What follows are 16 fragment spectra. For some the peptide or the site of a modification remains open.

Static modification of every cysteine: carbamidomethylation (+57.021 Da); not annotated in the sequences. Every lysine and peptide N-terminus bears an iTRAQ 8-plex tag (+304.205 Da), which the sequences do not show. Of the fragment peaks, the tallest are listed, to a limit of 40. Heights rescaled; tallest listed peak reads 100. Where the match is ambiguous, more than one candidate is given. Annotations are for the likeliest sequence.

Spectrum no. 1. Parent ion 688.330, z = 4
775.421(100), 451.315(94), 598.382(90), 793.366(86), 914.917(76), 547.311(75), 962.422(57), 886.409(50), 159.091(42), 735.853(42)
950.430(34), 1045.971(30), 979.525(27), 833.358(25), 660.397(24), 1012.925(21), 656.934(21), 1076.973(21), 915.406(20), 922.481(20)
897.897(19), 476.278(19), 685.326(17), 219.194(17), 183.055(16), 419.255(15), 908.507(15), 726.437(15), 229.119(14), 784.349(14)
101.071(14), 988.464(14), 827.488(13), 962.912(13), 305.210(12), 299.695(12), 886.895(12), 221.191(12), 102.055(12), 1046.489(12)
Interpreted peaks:
451.315 y(1) +K
598.382 y(2) +F
299.695 y(2)²⁺
726.437 y(3) +Q
827.488 y(4) +T
685.326 y(8)²⁺
735.853 y(9)²⁺ +T
793.366 y(10)²⁺ +D
886.409 y(11)²⁺ +W
914.917 y(12)²⁺ +G
988.464 y(13)²⁺ +F
1045.971 y(14)²⁺ +D
419.255 b(1) +N
476.278 b(2) +G
547.311 b(3) +A
660.397 b(4) +I
775.421 b(5) +D
922.481 b(6) +F
979.525 b(7) +G
784.349 y(10)-H2O²⁺
229.119 internal ID
101.071 imm Q
102.055 imm E
159.091 imm W
305.210 cleaved tag
Call: NGAIDFGWDTFDEETQFK with a sodium ion in place of a proton (+21.982 Da) (unlocalised)
Estimated probability: 90%

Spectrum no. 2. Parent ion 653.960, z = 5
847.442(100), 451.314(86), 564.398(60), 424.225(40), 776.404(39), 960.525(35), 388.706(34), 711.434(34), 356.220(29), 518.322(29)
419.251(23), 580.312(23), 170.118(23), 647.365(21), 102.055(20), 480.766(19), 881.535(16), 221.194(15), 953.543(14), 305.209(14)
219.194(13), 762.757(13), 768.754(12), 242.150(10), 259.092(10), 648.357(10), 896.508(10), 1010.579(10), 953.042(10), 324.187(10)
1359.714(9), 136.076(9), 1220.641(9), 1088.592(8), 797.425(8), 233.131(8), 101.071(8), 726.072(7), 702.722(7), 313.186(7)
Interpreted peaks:
451.314 y(1) +K
564.398 y(2) +I
711.434 y(3) +M(ox)
356.220 y(3)²⁺
881.535 y(5) +GL
1010.579 y(6) +E
726.072 y(14)³⁺
768.754 y(15)³⁺ +Q
419.251 b(1) +N
518.322 b(2) +V
647.365 b(3) +E
776.404 b(4) +E
847.442 b(5) +A
960.525 b(6) +I
1088.592 b(7) +Q
1359.714 b(10) +AAE
896.508 b(11)²⁺ +K
953.042 b(12)²⁺ +I
1220.641 b(17)²⁺
242.150 internal IQ
259.092 internal EE
313.186 internal AIQ
101.071 imm Q
102.055 imm E
136.076 imm Y
305.209 cleaved tag
953.543 b(12)²⁺ M+1
Call: NVEEAIQAAEKIGYEEGLM(ox)IK isolated at M+2
Estimated probability: 99%
Formula: C123[13C]21H239N34[15N]3O45S
Protein: Acetyl-coa carboxylase (ACC1, B7G7S4)
Species: Phaeodactylum tricornutum

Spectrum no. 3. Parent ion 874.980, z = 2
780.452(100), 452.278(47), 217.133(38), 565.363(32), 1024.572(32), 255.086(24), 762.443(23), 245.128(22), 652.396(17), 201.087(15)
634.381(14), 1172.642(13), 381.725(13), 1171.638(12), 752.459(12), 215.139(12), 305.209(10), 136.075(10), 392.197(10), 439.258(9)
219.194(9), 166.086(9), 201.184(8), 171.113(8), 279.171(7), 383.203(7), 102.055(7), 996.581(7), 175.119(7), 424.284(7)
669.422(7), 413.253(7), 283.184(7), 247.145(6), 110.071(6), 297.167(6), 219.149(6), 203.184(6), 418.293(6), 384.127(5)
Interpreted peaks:
166.086 y(1) +F
279.171 y(2) +I
452.278 b(1) +F
565.363 b(2) +L
652.396 b(3) +S
780.452 b(4) +Q
1024.572 b(6) +PF
1171.638 b(7) +F
634.381 b(3)-H2O
762.443 b(4)-H2O
424.284 a(1)
752.459 a(4)
996.581 a(6)
171.113 internal VA
201.087 internal AE
217.133 internal PF-CO
219.149 internal FV-CO
245.128 internal PF
247.145 internal FV
392.197 internal PFF
102.055 imm E
305.209 cleaved tag
1172.642 b(7) M+1
Call: FLSQPFFVAEIF
Estimated probability: 99%
Formula: C81[13C]7H125N16[15N]O20
Protein: ATP synthase subunit beta, chloroplastic (atpB, A0T0D2)
Species: Phaeodactylum tricornutum
Termini: one end was not made by the enzyme

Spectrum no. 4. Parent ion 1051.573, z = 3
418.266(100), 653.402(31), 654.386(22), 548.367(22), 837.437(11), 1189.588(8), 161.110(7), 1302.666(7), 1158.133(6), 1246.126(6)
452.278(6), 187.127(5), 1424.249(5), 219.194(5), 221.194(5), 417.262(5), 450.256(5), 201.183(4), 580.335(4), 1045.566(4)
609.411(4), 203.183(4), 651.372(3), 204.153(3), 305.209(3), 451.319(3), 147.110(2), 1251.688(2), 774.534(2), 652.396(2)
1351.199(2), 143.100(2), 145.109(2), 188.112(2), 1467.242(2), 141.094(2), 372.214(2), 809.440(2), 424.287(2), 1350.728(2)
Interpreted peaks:
451.319 y(1) +K
548.367 y(2) +P
774.534 y(4) +LI
1158.133 y(18)²⁺
1350.728 y(22)²⁺
452.278 b(1) +F
580.335 b(2) +Q
651.372 b(3) +A
837.437 b(5) +GE
1189.588 b(19)²⁺
1246.126 b(20)²⁺ +L
1302.666 b(21)²⁺ +I
1351.199 b(22)²⁺ +P
424.287 a(1)
809.440 a(5)
1045.566 p-NH3³⁺
305.209 cleaved tag
Call: FQAGEPPTNLGANRDYNIDLIPK isolated at M+1
Estimated probability: 90%
Formula: C127[13C]14H223N37[15N]2O42
Protein: Rab GDP dissociation inhibitor (PTTT1_LOCUS21044, A0A8J9S678)
Species: Phaeodactylum tricornutum

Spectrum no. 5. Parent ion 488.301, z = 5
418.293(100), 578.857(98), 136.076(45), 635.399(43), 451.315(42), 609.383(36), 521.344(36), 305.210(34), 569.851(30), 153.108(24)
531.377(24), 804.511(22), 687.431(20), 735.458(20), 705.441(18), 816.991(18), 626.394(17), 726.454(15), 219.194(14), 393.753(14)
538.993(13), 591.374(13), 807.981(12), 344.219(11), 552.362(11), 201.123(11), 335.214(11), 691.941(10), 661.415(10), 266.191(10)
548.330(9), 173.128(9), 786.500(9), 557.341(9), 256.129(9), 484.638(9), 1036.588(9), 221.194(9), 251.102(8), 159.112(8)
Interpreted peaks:
451.315 y(1) +K
552.362 y(2) +T
609.383 y(3) +G
521.344 y(4)²⁺ +K
578.857 y(5)²⁺ +D
635.399 y(6)²⁺ +I
691.941 y(7)²⁺ +L
735.458 y(8)²⁺ +S
816.991 y(9)²⁺ +Y
418.293 b(1) +I
531.377 b(2) +L
705.441 b(4) +SS
804.511 b(5) +V
591.374 y(3)-H2O
569.851 y(5)-H2O²⁺
626.394 y(6)-H2O²⁺
726.454 y(8)-H2O²⁺
807.981 y(9)-H2O²⁺
687.431 b(4)-H2O
786.500 b(5)-H2O
1036.588 b(7)-H2O
173.128 internal LS-CO
201.123 internal LS
251.102 internal YS
548.330 internal DK
661.415 internal IDK
136.076 imm Y
305.210 cleaved tag
Call: ILSSVYSLIDKGTK isolated at M+1
Estimated probability: 99%
Formula: C90[13C]21H190N25[15N]3O31
Protein: Small ribosomal subunit protein bS20c (rps20, A0T0D6)
Species: Phaeodactylum tricornutum

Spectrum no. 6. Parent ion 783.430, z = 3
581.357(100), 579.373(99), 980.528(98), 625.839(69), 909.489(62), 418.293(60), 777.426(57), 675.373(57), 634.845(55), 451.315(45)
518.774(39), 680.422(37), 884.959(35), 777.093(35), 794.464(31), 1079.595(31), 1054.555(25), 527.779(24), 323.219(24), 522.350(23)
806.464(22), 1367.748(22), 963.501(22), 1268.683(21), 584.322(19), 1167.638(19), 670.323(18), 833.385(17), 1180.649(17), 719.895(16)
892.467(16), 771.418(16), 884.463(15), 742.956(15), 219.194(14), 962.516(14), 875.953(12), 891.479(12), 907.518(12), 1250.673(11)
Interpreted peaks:
451.315 y(1) +K
522.350 y(2) +A
579.373 y(3) +G
680.422 y(4) +T
794.464 y(5) +N
909.489 y(6) +D
980.528 y(7) +A
1079.595 y(8) +V
1180.649 y(9) +T
771.418 y(12)²⁺ +TM(ox)L
418.293 b(1) +I
581.357 b(2) +Y
806.464 b(4) +PQ
907.518 b(5) +T
1054.555 b(6) +M(ox)
1167.638 b(7) +L
1268.683 b(8) +T
1367.748 b(9) +V
891.479 y(6)-H2O
892.467 y(6)-NH3
962.516 y(7)-H2O
963.501 y(7)-NH3
1250.673 b(8)-H2O
777.093 p-H2O³⁺
777.426 p-NH3³⁺
Call: IYPQTM(ox)LTVADNTGAK isolated at M+1
Estimated probability: 99%
Formula: C89[13C]14H171N25[15N]2O32S
Protein: Large ribosomal subunit protein uL14c (rpl14, A0T0I9)
Species: Phaeodactylum tricornutum

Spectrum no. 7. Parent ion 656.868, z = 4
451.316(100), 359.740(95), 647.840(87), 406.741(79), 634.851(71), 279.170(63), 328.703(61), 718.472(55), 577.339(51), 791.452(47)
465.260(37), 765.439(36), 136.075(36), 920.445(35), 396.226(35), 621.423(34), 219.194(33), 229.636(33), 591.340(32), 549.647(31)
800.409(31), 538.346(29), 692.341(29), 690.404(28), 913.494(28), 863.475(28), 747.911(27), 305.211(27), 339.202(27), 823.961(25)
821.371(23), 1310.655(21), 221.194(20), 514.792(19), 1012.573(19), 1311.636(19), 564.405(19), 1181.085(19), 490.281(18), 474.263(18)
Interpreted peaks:
451.316 y(1) +K
538.346 y(2) +S
800.409 y(4) +DM(ox)
913.494 y(5) +L
1012.573 y(6) +V
747.911 y(11)²⁺
591.340 b(3) +ANT
690.404 b(4) +V
791.452 b(5) +T
339.202 internal PIQ
305.211 cleaved tag
Call: ANTVTPIQPNATVVLDM(ox)SK isolated at M+1
Estimated probability: 80%
Lower-ranked matches: ANTVTPIQPN(deam)ATVVLDM(ox)SK (prob. 10%); ANTVTPIQ(deam)PNATVVLDM(ox)SK (prob. 10%)
Protein: LsmAD domain-containing protein (PHATRDRAFT_44892, B7FW14)
Species: Phaeodactylum tricornutum

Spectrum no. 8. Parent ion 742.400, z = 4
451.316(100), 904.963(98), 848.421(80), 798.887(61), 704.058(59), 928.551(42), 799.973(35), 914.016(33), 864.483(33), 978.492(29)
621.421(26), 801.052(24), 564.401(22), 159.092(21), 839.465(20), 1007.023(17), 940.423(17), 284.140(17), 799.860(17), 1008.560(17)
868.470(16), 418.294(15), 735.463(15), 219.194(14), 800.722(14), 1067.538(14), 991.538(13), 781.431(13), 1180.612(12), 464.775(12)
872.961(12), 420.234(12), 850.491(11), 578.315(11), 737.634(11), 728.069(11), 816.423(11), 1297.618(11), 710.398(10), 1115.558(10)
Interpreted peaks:
451.316 y(1) +K
564.401 y(2) +L
621.421 y(3) +G
735.463 y(4) +N
850.491 y(5) +D
1008.560 y(7) +GT
578.315 y(8)²⁺ +F
418.294 b(1) +I
798.887 b(11)²⁺
848.421 b(12)²⁺ +V
904.963 b(13)²⁺ +L
978.492 b(14)²⁺ +F
991.538 y(7)-NH3
Call: ICM(ox)VGDRLDTDVLFGTDNGLK isolated at M+3
Estimated probability: 99%
Formula: C113[13C]14H211N33[15N]2O41S2
Protein: 2-phosphoglycolate phosphatase (PGP, B7S3Q2)
Species: Phaeodactylum tricornutum

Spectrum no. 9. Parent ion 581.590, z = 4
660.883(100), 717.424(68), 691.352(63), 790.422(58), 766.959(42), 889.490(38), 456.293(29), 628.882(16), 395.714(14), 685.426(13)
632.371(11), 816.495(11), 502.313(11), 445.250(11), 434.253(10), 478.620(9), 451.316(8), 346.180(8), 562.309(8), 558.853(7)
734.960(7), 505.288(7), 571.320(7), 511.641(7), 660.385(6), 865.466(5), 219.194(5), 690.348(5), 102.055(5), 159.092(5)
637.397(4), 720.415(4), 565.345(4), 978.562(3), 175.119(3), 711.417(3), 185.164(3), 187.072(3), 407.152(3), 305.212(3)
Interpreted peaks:
175.119 y(1) +R
456.293 y(4) +PLA
571.320 y(5) +D
502.313 y(6)²⁺ +K
558.853 y(7)²⁺ +I
632.371 y(8)²⁺ +M(ox)
660.883 y(9)²⁺ +G
717.424 y(10)²⁺ +L
478.620 y(10)³⁺
766.959 y(11)²⁺ +V
511.641 y(11)³⁺
816.495 y(12)²⁺ +V
434.253 b(1) +E
505.288 b(2) +A
562.309 b(3) +G
691.352 b(4) +E
790.422 b(5) +V
889.490 b(6) +V
628.882 y(9)-CH4SO²⁺
685.426 y(10)-CH4SO²⁺
734.960 y(11)-CH4SO²⁺
187.072 internal GE
102.055 imm E
305.212 cleaved tag
Call: EAGEVVLGM(ox)IKDPLAR isolated at M+1
Estimated probability: 99%
Formula: C88[13C]14H176N26[15N]2O30S
Protein: ENTH domain-containing protein (PHATRDRAFT_bd1316, B7S413)
Species: Phaeodactylum tricornutum

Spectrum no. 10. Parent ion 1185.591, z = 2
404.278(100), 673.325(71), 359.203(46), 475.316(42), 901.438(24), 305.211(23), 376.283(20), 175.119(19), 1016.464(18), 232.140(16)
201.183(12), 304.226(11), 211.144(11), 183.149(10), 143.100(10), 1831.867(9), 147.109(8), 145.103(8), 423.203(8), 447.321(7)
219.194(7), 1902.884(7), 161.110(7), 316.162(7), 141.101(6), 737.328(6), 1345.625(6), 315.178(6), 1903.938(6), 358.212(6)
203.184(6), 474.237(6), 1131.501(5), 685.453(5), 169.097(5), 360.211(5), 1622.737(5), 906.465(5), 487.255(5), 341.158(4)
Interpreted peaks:
175.119 y(1) +R
423.203 y(3) +TM(ox)
737.328 y(7)
404.278 b(1) +V
475.316 b(2) +A
685.453 b(4) +PL
359.203 y(3)-CH4SO
673.325 y(7)-CH4SO
901.438 y(9)-CH4SO
1016.464 y(10)-CH4SO
1345.625 y(13)-CH4SO
1831.867 y(17)-CH4SO
376.283 a(1)
447.321 a(2)
358.212 internal PLF
487.255 internal PLFE
305.211 cleaved tag
Call: VAPLFETLDDLN(deam)GAADTM(ox)R
Estimated probability: 65%
Lower-ranked matches: VAPLFETLDDLNGAADTM(ox)R isolated at M+1 (prob. 5%)

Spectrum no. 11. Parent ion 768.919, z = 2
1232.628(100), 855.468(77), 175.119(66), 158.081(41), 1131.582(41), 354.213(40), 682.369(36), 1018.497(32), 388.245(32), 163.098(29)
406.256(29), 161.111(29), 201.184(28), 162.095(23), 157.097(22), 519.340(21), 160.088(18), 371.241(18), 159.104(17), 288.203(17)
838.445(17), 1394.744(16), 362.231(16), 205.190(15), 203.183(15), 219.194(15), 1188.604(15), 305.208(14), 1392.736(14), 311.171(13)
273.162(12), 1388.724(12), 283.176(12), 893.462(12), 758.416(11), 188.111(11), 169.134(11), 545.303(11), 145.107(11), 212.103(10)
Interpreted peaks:
175.119 y(1) +R
371.241 y(3) +PV
545.303 y(5) +SS
758.416 y(8) +GGV
855.468 y(9) +P
1018.497 y(10) +M(diox)
1131.582 y(11) +L
406.256 b(1) +T
519.340 b(2) +L
682.369 b(3) +M(diox)
893.462 b(6) +PGG
354.213 y(3)-NH3
838.445 y(9)-NH3
157.097 internal GV
212.103 internal PGG
311.171 internal PGGV
Call: TLM(diox)PGGVSSPVR
Estimated probability: 90%
Formula: C58[13C]7H113N18[15N]O21S
Protein: glutamate-1-semialdehyde 2,1-aminomutase (PHATRDRAFT_50966, B7G134)
Species: Phaeodactylum tricornutum

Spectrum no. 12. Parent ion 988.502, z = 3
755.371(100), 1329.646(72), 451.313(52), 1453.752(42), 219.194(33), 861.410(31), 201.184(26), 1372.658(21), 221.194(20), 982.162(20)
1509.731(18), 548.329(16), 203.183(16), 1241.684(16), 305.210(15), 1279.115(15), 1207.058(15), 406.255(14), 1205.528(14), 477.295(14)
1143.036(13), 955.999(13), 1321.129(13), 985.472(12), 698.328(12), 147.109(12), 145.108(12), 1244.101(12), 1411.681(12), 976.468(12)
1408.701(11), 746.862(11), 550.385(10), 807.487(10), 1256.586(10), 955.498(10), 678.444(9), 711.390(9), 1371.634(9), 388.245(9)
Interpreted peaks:
451.313 y(1) +K
550.385 y(2) +V
678.444 y(3) +Q
807.487 y(4) +E
1241.684 y(7) +FTW
1453.752 y(9) +PD
955.999 y(13)²⁺
1279.115 y(19)²⁺
406.255 b(1) +T
477.295 b(2) +A
548.329 b(3) +A
711.390 b(4) +Y
1509.731 b(11)
755.371 b(11)²⁺
861.410 b(13)²⁺ +PD
985.472 b(15)²⁺ +FT
1143.036 b(17)²⁺ +WE
1207.058 b(18)²⁺ +Q
1256.586 b(19)²⁺ +V
746.862 b(11)-NH3²⁺
976.468 b(15)-H2O²⁺
982.162 p-H2O³⁺
305.210 cleaved tag
Call: TAAYGHFGREDPDFTWEQVK isolated at M+1
Estimated probability: 99%
Formula: C121[13C]14H196N34[15N]2O39
Protein: S-adenosylmethionine synthase (PHATRDRAFT_bd913, B7S466)
Species: Phaeodactylum tricornutum

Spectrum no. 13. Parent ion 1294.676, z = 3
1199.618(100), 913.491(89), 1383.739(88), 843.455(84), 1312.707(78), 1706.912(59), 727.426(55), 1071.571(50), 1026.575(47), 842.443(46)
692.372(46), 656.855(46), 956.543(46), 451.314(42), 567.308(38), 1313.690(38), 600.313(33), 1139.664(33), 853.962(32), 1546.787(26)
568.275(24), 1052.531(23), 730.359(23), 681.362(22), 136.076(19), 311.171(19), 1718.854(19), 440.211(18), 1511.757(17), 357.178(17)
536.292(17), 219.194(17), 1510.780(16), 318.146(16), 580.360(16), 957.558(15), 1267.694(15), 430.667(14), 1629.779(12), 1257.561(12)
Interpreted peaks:
451.314 y(1) +K
580.360 y(2) +E
727.426 y(3) +F
842.443 y(4) +D
913.491 y(5) +A
1026.575 y(6) +I
1139.664 y(7) +L
1510.780 y(10) +NEQ
1706.912 y(12) +PV
853.962 y(12)²⁺
567.308 b(2) +FD
730.359 b(3) +Y
843.455 b(4) +I
956.543 b(5) +L
1071.571 b(6) +D
1199.618 b(7) +Q
1312.707 b(8) +L
1383.739 b(9) +A
1546.787 b(10) +Y
311.171 internal PVN
357.178 internal LDQ
440.211 internal PVNE
136.076 imm Y
Call: FDYILDQLAYTAVDNGAPVNEQLIADFEK isolated at M+1
Estimated probability: 85%
Lower-ranked matches: FDYILDQLAYTAVDN(deam)GAPVNEQLIADFEK (prob. 15%)
Formula: C163[13C]14H270N40[15N]2O55

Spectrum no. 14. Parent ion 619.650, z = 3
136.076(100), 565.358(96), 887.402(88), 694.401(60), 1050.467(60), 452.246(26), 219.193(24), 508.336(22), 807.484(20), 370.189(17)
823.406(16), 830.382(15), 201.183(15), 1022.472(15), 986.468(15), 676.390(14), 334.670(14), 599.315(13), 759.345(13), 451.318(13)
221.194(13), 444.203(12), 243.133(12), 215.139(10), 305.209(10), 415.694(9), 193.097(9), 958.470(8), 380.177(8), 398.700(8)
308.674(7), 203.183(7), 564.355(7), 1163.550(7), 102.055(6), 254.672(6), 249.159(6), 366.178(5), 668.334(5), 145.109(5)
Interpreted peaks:
451.318 y(1) +K
508.336 y(2) +G
254.672 y(2)²⁺
565.358 y(3) +G
694.401 y(4) +E
807.484 y(5) +L
452.246 b(1) +M(ox)
599.315 b(2) +F
759.345 b(3) +C
830.382 b(4) +A
887.402 b(5) +G
1050.467 b(6) +Y
1163.550 b(7) +L
676.390 y(4)-H2O
823.406 b(5)-CH4SO
986.468 b(6)-CH4SO
1022.472 a(6)
215.139 internal LE-CO
243.133 internal LE
102.055 imm E
136.076 imm Y
305.209 cleaved tag
Call: M(ox)FCAGYLEGGK
Estimated probability: 99%
Formula: C68[13C]14H129N19[15N]2O23S2
Protein: Serine protease 1 (PRSS1, P00760)
Species: Bos taurus
Termini: one end was not made by the enzyme

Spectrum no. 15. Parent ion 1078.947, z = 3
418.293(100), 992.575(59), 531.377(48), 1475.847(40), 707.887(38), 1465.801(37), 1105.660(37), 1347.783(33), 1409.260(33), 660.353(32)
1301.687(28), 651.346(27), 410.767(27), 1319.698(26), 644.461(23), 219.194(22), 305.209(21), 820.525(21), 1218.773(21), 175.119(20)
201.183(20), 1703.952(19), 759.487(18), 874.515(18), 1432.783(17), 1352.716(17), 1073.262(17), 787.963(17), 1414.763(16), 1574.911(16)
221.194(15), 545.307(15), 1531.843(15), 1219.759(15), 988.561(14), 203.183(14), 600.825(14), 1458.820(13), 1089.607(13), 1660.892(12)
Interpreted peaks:
175.119 y(1) +R
820.525 y(4) +NKV
410.767 y(4)²⁺
992.575 y(6) +GD
1105.660 y(7) +L
1347.783 y(9) +Q(deam)L
1475.847 y(10) +Q
1574.911 y(11) +V
787.963 y(11)²⁺
1703.952 y(12) +E
1352.716 y(21)²⁺
1409.260 y(22)²⁺ +I
418.293 b(1) +I
531.377 b(2) +I
644.461 b(3) +L
759.487 b(4) +D
874.515 b(5) +D
988.561 b(6) +N
1089.607 b(7) +T
1319.698 b(9) +ET
1432.783 b(10) +I
1531.843 b(11) +V
1660.892 b(12) +E
1458.820 y(10)-NH3
1301.687 b(9)-H2O
1414.763 b(10)-H2O
1073.262 p-NH3³⁺
305.209 cleaved tag
Call: IILDDNTETIVEVQQ(deam)LLGDNKVR
Estimated probability: 90%
Formula: C127[13C]14H240N36[15N]2O47
Protein: ATP synthase subunit beta, chloroplastic (atpB, A0T0D2)
Species: Phaeodactylum tricornutum

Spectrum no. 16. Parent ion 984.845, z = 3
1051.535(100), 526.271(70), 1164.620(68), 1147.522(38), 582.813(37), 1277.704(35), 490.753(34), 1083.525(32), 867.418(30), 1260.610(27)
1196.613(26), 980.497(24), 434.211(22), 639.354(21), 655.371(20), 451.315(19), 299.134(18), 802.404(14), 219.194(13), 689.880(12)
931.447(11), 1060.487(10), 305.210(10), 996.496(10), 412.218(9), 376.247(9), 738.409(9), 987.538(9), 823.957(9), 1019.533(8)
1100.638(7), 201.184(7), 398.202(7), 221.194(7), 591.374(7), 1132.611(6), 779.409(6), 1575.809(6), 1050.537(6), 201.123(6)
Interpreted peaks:
451.315 y(1) +K
802.404 y(4) +MGM(diox)
931.447 y(5) +E
1060.487 y(6) +E
1147.522 y(7) +S
1260.610 y(8) +I
376.247 b(1) +A
867.418 b(5)
980.497 b(6) +L
1051.535 b(7) +A
1164.620 b(8) +I
1277.704 b(9) +L
987.538 b(7)-CH4SO
1575.809 b(13)-H2O
201.123 internal TV
305.210 cleaved tag
Call: ATM(ox)QDLAILTGGTVISEEMGM(diox)K
Estimated probability: 50%
Lower-ranked matches: ATM(ox)QDLAILTGGTVISEEM(diox)GMK (prob. 35%)
Protein: Mitochondria-targeted chaperonin (CPN60_1, B7FQ72)
Species: Phaeodactylum tricornutum

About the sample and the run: Sample species: Phaeodactylum tricornutum. The digestion used trypsin. Run on LTQ Orbitrap Velos.